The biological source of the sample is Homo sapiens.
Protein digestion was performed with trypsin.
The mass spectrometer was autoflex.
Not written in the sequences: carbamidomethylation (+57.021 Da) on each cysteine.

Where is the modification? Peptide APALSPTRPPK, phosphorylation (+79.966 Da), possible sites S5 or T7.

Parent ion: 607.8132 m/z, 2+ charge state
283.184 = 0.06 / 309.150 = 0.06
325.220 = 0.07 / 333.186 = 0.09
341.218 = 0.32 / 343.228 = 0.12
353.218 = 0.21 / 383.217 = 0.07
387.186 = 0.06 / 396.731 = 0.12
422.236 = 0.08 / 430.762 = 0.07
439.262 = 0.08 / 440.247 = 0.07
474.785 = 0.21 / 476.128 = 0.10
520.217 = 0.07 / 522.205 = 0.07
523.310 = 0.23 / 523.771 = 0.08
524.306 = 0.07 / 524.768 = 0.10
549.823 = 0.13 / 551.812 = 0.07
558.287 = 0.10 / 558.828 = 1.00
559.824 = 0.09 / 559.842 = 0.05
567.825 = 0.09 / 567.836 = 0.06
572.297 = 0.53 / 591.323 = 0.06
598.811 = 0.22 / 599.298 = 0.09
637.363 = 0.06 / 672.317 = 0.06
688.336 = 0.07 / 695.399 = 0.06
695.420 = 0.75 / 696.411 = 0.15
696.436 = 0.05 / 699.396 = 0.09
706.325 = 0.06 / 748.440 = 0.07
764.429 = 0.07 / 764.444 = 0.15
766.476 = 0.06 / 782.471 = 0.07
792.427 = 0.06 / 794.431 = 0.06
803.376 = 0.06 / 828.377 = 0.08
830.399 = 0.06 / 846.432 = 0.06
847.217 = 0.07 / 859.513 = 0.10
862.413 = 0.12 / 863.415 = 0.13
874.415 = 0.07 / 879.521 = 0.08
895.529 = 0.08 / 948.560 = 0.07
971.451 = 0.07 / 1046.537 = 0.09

Agreement with b5 at 520.217 and y6 at 695.420 is found for S5 but not for T7. The peptide is APALS(+79.97)PTRPPK, with the modification on S5.

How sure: almost certain
Assignments:
a4: 325.22
y3: 341.22
b4: 353.22
b5-98: 422.24
y8-98^2: 439.26
y9-98^2: 474.79
b5: 520.22
internal S(+79.97)PTR: 522.21
y10-98^2: 523.31
y9^2: 523.77
precursor-98^2: 558.83
y10^2: 572.30
precursor-18^2: 598.81
precursor-17^2: 599.30
y6: 695.42
y7-98: 764.44
y7: 862.41
y7 13C: 863.42
b8: 874.42
y9-98: 948.56
y9: 1046.54